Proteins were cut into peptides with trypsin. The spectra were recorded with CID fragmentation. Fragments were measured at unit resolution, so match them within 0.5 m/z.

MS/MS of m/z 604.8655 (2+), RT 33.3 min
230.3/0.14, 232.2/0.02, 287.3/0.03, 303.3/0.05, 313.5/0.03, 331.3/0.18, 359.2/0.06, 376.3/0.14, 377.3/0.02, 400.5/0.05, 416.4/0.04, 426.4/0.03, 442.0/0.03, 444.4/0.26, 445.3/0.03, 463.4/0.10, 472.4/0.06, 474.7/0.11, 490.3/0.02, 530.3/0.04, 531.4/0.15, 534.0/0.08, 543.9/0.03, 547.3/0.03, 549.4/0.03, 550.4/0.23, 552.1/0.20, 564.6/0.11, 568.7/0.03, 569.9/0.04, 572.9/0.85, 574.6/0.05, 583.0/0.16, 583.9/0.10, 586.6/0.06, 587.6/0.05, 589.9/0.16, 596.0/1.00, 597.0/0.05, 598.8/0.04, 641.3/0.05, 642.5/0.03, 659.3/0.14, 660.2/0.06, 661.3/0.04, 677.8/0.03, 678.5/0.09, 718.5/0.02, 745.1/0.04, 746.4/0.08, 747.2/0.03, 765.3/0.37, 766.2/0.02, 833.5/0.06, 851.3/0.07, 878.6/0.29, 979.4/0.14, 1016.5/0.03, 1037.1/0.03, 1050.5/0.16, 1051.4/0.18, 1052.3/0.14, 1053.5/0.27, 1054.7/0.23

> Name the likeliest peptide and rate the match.
(tmt)-TLSQSSK(tmt) - firm, 99%

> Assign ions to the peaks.
ion	m/z
y1 +K(tmt)	376.3
y2 +S	463.4
y3 +S	550.4
y4 +Q	678.5
y5 +S	765.3
y6 +L	878.6
b1 +(tmt)-T	331.3
b2 +L	444.4
b3 +S	531.4
b5 +QS	746.4
b6 +S	833.5
b2-H2O	426.4
a1	303.3
a2	416.4
a5	718.5
p-H2O²⁺	596.0
y1 M+1	377.3
y5 M+1	766.2

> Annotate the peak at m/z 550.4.
The m/z 550.4 peak is y3, meaning the last 3 residues (SSK), charge 1+.

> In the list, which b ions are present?
b1, b2, b3, b5 and b6.

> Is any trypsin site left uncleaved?
Zero.

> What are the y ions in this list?
y1, y2, y3, y4, y5 and y6.